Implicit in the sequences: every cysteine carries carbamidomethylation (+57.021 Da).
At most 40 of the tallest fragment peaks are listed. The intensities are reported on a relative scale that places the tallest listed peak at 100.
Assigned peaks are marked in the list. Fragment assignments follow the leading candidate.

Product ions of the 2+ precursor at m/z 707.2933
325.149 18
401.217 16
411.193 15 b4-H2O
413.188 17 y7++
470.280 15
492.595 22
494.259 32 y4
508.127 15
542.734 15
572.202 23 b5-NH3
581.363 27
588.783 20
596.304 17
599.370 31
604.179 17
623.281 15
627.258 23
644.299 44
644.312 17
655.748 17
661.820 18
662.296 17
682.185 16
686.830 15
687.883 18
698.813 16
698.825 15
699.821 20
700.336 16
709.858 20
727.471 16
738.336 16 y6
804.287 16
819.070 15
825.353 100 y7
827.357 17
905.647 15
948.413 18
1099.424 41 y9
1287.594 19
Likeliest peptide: LSNNCSDESPYK [90%]
Calculated monoisotopic mass: 1412.5878 Da; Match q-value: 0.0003; Measured neutral mass: 1412.572 Da

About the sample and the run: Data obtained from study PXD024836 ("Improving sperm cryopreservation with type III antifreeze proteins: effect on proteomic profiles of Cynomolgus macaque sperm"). Conditions of this sample: organism: Macaca fascicularis; material: sperm. The digestion used trypsin. Mass spectrometer used: timsTOF Pro.